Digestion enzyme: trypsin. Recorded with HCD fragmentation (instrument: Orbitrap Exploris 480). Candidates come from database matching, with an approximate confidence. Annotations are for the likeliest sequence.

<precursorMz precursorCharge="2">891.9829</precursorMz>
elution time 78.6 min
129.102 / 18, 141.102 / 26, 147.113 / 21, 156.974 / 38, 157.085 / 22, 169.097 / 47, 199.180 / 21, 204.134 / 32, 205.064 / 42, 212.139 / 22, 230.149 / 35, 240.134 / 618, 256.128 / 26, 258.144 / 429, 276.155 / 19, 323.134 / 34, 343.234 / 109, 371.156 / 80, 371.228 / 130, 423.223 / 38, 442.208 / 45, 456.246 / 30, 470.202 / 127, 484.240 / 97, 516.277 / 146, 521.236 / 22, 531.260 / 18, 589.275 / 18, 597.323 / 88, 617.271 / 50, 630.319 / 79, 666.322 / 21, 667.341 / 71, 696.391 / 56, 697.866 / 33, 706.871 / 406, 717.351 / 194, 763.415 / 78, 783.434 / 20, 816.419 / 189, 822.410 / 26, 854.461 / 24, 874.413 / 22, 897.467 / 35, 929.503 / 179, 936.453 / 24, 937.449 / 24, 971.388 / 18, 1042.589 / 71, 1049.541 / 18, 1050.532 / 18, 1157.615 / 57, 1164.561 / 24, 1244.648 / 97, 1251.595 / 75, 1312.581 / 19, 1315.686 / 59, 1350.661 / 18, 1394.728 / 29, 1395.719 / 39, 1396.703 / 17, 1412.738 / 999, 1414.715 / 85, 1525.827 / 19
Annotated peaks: 147.113 y_1 +K, 204.134 y_2 +G, 516.277 y_5 +PSQ, 630.319 y_6 +N, 717.351 y_7 +S, 816.419 y_8 +V, 929.503 y_9 +I, 1042.589 y_10 +I, 1157.615 y_11 +D, 1244.648 y_12 +S, 1315.686 y_13 +A, 1412.738 y_14 +P, 706.871 y_14^2, 1525.827 y_15 +I, 763.415 y_15^2, 258.144 b_3 +GSI, 371.228 b_4 +I, 854.461 b_9, 129.102 y_1-18, 456.246 y_9-18^2, 1394.728 y_14-18, 1395.719 y_14-17, 697.866 y_14-18^2, 240.134 b_3-18, 230.149 a_3, 343.234 a_4, 141.102 internal-PA-28, 169.097 internal-PA, 256.128 internal-PAS, 371.156 internal-PASD, 484.240 internal-PASDI, 597.323 internal-PASDII
Proposed peptide: GSIIPASDIIVSNPSQGK
Confidence in the match: 99%
Modified residues: none
Formula: C77H131N21O27
Theoretical neutral mass: 1781.9523 Da
Precursor error: -0.6 ppm
Share of listed intensity explained: 80%
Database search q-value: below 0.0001
From protein: Pyrroline-5-carboxylate reductase (proC, A0A6N2X8M3)
Taxon: Bacteroides intestinalis
Precursor neutral mass: 1781.951 Da
Likely also present: GM[Oxidation]LNVSDLNGVNTFER, charge 2, m/z 891.43; its peaks: 205.064 b_2, 531.260 b_5, 666.322 y_5, 822.410 y_7, 936.453 y_8, 1049.541 y_9, 1164.561 y_10, 1251.595 y_11, 1350.661 y_12